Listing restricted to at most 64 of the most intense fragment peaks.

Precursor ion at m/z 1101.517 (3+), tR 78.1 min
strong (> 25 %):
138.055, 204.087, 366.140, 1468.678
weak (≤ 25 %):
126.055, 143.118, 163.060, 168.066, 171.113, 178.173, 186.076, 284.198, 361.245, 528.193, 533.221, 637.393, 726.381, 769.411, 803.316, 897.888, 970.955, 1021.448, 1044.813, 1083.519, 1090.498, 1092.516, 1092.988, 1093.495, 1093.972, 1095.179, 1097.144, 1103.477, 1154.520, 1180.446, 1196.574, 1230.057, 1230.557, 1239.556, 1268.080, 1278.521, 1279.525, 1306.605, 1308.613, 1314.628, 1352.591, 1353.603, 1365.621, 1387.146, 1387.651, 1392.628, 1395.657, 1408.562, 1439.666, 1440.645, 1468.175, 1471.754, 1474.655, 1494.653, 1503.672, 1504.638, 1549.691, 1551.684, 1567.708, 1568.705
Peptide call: no peptide assigned
Observed mass: 3301.529 Da

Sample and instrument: Conditions of this sample: organism: Mus musculus; material: brain; treatment: sialidase. Peptides were produced with trypsin as the protease. Recorded with HCD fragmentation (instrument: Orbitrap Fusion Lumos).